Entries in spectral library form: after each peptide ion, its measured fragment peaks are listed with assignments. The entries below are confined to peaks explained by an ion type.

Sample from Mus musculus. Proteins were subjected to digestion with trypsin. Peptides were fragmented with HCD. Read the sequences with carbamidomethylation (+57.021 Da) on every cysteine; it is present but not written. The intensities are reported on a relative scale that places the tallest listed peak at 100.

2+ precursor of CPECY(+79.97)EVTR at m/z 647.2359
102.0554(23) "immonium E"
112.0872(21) "immonium R-NH3"
133.0431(100) "a1"
136.0756(11) "immonium Y"
158.0925(22) "y1-NH3"
175.1190(77) "y1"
216.0421(19) "immonium Y(ph)"
230.0959(11) "a2"
240.0802(12) "b2-H2O"
258.0906(15) "b2"
259.1401(9) "y2-NH3"
276.1666(24) "y2"
359.1351(12) "a3"
375.2348(21) "y3"
387.1332(25) "b3"
504.2781(15) "y4"
533.1110(13) "ECY(+79.97) internal"
747.3077(21) "y5"
890.3114(15) "y6-NH3"
907.3388(31) "y6"
1018.3694(42) "y7-H2O"
1133.4366(12) "y8"
Confidence in the match: 99%